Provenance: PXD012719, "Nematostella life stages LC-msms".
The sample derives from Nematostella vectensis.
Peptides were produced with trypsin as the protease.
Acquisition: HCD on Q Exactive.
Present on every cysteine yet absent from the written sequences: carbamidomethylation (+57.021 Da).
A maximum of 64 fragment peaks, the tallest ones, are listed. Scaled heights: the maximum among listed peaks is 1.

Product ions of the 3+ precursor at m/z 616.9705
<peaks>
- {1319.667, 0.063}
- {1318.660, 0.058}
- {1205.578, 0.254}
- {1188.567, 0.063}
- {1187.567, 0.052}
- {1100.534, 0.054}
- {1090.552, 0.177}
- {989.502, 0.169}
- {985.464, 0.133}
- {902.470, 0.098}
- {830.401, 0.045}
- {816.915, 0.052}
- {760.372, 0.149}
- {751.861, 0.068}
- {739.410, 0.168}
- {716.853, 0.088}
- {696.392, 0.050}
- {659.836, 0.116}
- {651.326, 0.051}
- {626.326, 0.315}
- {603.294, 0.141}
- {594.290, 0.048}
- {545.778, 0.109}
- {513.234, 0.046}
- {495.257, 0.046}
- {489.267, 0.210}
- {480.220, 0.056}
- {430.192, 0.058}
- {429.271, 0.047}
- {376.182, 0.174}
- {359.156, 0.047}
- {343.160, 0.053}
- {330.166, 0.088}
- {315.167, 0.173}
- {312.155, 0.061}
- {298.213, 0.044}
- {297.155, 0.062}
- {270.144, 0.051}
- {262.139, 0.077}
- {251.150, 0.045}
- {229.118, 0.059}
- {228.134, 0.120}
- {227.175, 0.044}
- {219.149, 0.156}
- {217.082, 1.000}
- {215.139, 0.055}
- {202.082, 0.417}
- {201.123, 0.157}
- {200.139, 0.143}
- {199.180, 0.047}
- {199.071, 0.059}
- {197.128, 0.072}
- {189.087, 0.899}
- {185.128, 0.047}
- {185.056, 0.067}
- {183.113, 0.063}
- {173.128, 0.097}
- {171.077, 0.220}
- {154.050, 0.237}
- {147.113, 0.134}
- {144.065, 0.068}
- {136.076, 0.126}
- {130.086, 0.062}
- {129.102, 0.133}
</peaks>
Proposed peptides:
#1 SEISNLDTSYLHLNDK (confidence 0.99)
PTMs: none
Elemental formula: C79H125N21O30
Intensity explained: 83%
Protein match: ZP domain-containing protein (NEMVEDRAFT_v1g245496, A7SIJ9)
Residues: 59-74
Protein's organism: Nematostella vectensis
Neutral mass: 1847.890 Da
Stretches of unproven order: S1-E2
Peak labels: 147.113 -> y1, 262.139 -> y2, 376.182 -> y3, 489.267 -> y4, 626.326 -> y5, 739.410 -> y6, 902.470 -> y7, 989.502 -> y8, 495.257 -> y8(2+), 1090.552 -> y9, 545.778 -> y9(2+), 1205.578 -> y10, 603.294 -> y10(2+), 1318.660 -> y11, 659.836 -> y11(2+), 716.853 -> y12(2+), 760.372 -> y13(2+), 816.915 -> y14(2+), 217.082 -> b2, 330.166 -> b3, 129.102 -> y1-H2O, 130.086 -> y1-NH3, 359.156 -> y3-NH3, 1187.567 -> y10-H2O, 594.290 -> y10-H2O(2+), 651.326 -> y11-NH3(2+), 751.861 -> y13-NH3(2+), 199.071 -> b2-H2O, 312.155 -> b3-H2O, 513.234 -> b5-H2O, 189.087 -> a2, 173.128 -> internal IS-CO, 183.113 -> internal IS-H2O, 200.139 -> internal NL-CO, 201.123 -> internal IS, 202.082 -> internal SN, 228.134 -> internal NL, 229.118 -> internal LD, 251.150 -> internal LH, 297.155 -> internal ISN-H2O, 315.167 -> internal ISN, 343.160 -> internal NLD, 430.192 -> internal SNLD, 480.220 -> internal HLND, 136.076 -> imm. Y, 1188.567 -> y10-H2O M+1, 1319.667 -> y11 M+1